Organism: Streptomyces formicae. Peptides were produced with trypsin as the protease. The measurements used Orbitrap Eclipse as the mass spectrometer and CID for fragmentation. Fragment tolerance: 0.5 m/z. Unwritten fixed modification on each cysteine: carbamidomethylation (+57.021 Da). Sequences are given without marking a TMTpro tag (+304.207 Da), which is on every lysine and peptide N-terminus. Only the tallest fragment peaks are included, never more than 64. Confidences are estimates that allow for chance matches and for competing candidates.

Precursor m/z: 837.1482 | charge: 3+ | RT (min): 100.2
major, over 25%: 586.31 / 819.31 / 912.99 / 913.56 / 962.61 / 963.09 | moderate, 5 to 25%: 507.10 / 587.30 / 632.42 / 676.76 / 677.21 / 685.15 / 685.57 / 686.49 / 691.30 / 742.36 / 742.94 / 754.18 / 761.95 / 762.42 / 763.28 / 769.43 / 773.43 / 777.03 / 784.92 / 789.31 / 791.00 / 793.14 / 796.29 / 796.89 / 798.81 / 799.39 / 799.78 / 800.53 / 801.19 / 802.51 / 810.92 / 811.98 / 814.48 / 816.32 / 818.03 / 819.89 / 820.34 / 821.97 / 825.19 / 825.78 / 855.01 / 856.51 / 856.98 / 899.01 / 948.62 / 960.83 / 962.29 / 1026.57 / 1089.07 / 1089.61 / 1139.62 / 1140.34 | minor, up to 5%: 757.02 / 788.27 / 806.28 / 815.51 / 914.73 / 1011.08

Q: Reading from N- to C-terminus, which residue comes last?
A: Arginine (R).

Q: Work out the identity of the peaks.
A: 586.31: y6, 587.30: y6 iso1, 632.42: b3, 685.57: y7, 686.49: y7 iso1, 742.36: y15(2+) or b12(2+), 769.43: b4, 799.39: b13(2+), 856.98: b14(2+), 912.99: b15(2+), 913.56: y9, 914.73: y9 iso1, 962.61: b16(2+), 1011.08: b17(2+), 1026.57: y10 or b7, 1139.62: y11 or b20(2+)

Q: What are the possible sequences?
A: IDVHSAVATTALLDLVPGVTGR
Reliability: 0.99